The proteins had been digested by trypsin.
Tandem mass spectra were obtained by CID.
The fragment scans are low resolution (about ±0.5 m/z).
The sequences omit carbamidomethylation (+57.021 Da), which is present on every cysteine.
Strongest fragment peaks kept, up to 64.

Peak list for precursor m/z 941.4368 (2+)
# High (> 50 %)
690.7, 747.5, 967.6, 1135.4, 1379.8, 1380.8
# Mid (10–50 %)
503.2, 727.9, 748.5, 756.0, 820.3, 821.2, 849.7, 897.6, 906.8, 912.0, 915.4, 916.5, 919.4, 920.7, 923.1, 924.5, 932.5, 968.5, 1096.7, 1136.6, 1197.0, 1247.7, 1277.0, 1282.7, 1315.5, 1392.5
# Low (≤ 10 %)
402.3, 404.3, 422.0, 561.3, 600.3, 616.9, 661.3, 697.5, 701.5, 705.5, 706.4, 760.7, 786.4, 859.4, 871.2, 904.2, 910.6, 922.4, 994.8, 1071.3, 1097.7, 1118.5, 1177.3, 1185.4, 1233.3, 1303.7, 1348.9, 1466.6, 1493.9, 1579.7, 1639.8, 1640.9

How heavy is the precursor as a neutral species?
The value is 1880.859 Da, the product of (m/z − 1.00728) and 2.

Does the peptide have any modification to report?
Modifications to report: none.

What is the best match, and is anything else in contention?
{"LEEMPGEEGYPAYLGAR": "confident"}

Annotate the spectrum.
b4 503.2, y5-H2O 561.3, b5 600.3, y13++ 690.7, y7 747.5, y7 iso1 748.5, y14++ 756.0, b7 786.4, y8 910.6, b8 915.4, b8 iso1 916.5, precursor-H2O++ 932.5, y9 967.6, y9 iso1 968.5, y10 1096.7, y10 iso1 1097.7, b10-NH3 1118.5, b10 1135.4, b10 iso1 1136.6, y12 1282.7, b12 1303.7, y13 1379.8, y13 iso1 1380.8, b13 1466.6, b14 1579.7, y15 1639.8, y15 iso1 1640.9

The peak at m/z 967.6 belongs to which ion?
m/z 967.6 represents y9, namely the last 9 residues (GYPAYLGAR), charge 1+.

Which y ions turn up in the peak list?
y7, y8, y9, y10, y12, y13, y14 and y15.